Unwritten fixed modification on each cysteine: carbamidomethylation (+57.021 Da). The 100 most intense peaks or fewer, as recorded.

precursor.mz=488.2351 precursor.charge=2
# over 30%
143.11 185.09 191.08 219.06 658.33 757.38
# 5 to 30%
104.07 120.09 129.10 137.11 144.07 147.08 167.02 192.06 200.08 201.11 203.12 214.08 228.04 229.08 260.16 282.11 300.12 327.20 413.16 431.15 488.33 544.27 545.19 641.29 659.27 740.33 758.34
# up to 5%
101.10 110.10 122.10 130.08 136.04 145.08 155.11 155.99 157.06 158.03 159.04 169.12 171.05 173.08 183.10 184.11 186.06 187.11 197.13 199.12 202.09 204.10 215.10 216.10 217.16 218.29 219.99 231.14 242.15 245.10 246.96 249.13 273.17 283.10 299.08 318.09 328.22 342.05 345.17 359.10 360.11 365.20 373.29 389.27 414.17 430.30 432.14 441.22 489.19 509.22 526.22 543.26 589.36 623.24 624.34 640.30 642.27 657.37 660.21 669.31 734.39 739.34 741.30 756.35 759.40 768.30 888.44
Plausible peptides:
#1 SMVNLMDR[+10.0083] 0.99
Mods: a heavy SILAC label on R8 | Chemical formula: C32[13C]6H68N8[15N]4O13S2 | Calculated monoisotopic mass: 974.4553 Da | Observed mass: 974.456 Da | Order taken from the database: S1-M2, M6-D7
What each peak is:
104.07	Imm-M
185.09	y1
191.08	a2
201.11	b2-18
219.06	b2
282.11	y2-18
300.12	y2 or b3-18
318.09	b3
413.16	y3-18
431.15	y3
526.22	y4-18
544.27	y4
640.30	y5-18
641.29	y5-17
642.27	y5-17 isotope
658.33	y5
739.34	y6-18
740.33	y6-17
741.30	y6-17 isotope
757.38	y6
758.34	y6 isotope

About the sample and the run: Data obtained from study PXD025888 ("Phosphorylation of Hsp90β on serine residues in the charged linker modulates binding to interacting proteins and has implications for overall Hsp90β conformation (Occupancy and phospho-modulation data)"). The sample was prepared from Homo sapiens. The instrument was Orbitrap Fusion. Fragment masses are of low resolution, good to about 0.5 m/z.